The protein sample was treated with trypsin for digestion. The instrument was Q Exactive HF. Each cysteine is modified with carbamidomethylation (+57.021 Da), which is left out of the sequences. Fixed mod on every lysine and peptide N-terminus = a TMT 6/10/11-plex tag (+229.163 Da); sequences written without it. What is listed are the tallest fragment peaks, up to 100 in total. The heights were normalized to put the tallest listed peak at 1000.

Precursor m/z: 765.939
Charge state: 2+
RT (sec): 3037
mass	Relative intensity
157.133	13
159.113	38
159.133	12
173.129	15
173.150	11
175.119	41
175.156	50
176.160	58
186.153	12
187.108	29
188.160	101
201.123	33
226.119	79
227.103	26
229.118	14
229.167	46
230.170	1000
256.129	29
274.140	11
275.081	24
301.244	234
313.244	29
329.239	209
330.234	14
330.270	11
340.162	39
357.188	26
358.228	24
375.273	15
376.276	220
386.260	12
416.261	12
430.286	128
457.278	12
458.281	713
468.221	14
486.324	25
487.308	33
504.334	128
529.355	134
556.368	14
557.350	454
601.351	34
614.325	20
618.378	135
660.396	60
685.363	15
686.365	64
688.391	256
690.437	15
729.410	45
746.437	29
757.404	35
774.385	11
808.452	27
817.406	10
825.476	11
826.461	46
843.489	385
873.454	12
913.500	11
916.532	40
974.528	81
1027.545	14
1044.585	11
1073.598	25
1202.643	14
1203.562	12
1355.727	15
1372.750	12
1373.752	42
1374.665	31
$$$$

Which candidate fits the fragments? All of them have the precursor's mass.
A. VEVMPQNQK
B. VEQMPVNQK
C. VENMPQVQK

A fits best.

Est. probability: 99%
Fragment assignments:
* 201.123 = internal EV-CO
* 226.119 = internal PQ
* 229.118 = internal EV
* 230.170 = whole tag
* 301.244 = a1
* 329.239 = b1
* 340.162 = internal PQN
* 376.276 = y1
* 430.286 = a2
* 458.281 = b2
* 468.221 = internal PQNQ
* 486.324 = y2-H2O
* 487.308 = y2-NH3
* 504.334 = y2
* 529.355 = a3
* 557.350 = b3
* 601.351 = y3-NH3
* 618.378 = y3
* 660.396 = a4
* 688.391 = b4
* 729.410 = y4-NH3
* 746.437 = y4
* 826.461 = y5-NH3
* 843.489 = y5
* 913.500 = b6
* 974.528 = y6
* 1027.545 = b7
* 1073.598 = y7
* 1202.643 = y8